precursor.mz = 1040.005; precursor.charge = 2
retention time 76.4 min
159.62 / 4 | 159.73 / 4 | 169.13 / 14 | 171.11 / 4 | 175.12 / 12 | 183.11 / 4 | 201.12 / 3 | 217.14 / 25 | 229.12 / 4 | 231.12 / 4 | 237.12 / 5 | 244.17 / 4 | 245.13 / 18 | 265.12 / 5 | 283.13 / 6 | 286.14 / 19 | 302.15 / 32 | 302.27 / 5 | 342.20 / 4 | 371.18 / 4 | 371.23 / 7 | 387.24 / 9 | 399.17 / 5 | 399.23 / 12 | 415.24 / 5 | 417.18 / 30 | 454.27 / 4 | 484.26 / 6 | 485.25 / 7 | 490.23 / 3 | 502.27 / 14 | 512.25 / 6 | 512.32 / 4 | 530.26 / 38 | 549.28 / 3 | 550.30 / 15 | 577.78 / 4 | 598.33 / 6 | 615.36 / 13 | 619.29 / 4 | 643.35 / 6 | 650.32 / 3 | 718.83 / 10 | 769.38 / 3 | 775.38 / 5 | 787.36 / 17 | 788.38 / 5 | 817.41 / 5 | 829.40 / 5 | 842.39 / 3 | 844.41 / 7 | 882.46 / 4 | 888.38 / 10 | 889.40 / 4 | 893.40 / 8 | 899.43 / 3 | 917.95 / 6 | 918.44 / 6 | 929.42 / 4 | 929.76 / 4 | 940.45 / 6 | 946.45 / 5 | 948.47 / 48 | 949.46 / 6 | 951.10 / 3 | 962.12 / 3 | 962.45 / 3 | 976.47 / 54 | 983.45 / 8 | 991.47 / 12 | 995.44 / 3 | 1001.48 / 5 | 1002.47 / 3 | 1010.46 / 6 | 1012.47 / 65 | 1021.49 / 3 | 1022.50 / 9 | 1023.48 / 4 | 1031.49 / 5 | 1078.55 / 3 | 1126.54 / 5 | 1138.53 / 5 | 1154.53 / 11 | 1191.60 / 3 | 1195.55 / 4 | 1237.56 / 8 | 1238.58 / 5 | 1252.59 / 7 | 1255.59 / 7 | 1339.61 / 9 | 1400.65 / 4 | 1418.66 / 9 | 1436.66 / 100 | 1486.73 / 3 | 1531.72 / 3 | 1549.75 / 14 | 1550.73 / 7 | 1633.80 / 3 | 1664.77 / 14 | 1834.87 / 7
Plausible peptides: {"IMGLDLPSGGHLTHGFYTY": "very strong, 99%"}
Modifications: none
Monoisotopic mass: 2077.9931 Da
Explained intensity: 52%
Bond coverage: 16 of 18
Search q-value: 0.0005
Taxon: Ectocarpus siliculosus
Precursor neutral mass: 2077.995 Da
Residues whose order the peaks leave open: T13-G15
Labelled peaks: y2 at 283.13, y7 at 888.38, y8 at 1001.48, y9 at 1138.53, y10 at 1195.55, y11 at 1252.59, y12 at 1339.61, y13 at 1436.66, y13++ at 718.83, y14 at 1549.75, y14++ at 775.38, y15 at 1664.77, y17 at 1834.87, y17++ at 917.95, y18++ at 983.45, b2 at 245.13, b3 at 302.15, b4 at 415.24, b5 at 530.26, b6 at 643.35, b11 at 1078.55, b12 at 1191.60, b15 at 1486.73, b16 at 1633.80, b16++ at 817.41, b18++ at 949.46, y2-H2O at 265.12, y13-H2O at 1418.66, y14-H2O at 1531.72, b5-H2O at 512.25, b18-H2O++ at 940.45, a2 at 217.14, a4 at 387.24, a5 at 502.27, a6 at 615.36, precursor-NH3++ at 1031.49, internal-GL at 171.11, internal-LD-CO at 201.12, internal-LD at 229.12, internal-GLD at 286.14, internal-LDL at 342.20, internal-GLDL at 399.23, internal-MGLD at 417.18, internal-PSGGHL at 549.28

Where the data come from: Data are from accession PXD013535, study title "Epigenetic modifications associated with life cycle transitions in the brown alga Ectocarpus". Taxonomy: Ectocarpus siliculosus. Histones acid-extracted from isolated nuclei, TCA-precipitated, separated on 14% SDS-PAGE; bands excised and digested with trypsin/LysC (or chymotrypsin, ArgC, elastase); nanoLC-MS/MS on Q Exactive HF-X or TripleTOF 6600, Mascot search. Digestion: trypsin. Mass spectrometer Q Exactive HF-X, fragmentation HCD.